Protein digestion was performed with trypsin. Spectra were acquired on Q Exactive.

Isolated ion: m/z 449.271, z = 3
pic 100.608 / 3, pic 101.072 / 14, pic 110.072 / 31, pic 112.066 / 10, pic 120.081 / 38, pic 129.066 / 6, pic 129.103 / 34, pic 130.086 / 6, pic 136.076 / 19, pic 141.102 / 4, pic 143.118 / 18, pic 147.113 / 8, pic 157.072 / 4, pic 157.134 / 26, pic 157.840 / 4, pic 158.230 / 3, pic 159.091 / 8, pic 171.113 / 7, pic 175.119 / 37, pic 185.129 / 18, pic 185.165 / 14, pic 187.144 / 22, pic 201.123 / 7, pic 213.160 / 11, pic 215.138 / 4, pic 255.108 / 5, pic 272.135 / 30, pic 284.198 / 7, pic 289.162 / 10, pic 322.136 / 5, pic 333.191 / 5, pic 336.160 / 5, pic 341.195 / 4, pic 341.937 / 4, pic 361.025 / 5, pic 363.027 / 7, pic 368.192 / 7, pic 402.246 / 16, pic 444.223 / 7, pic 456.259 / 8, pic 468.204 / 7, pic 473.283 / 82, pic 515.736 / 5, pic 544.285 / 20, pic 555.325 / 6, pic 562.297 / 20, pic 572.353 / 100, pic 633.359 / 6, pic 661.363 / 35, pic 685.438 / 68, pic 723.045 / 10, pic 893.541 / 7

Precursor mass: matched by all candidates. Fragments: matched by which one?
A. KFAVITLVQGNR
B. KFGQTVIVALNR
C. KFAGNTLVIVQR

Answer: B

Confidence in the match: 0.99
Peak labels:
y5	572.353
y4	473.283
y6	685.438
imm(F)	120.081
y1	175.119
b6	661.363
y2-NH3	272.135
AL-CO internal	157.134
b5-H2O	544.285
b5	562.297
AL internal	185.129
VA-CO internal	143.118
y3	402.246
VI-CO internal	185.165
imm(Q)	101.072
VI internal	213.160
y2	289.162
y4-NH3	456.259
b4-NH3	444.223
TV internal	201.123
IVA internal	284.198
VA internal	171.113
y5-NH3	555.325
b3	333.191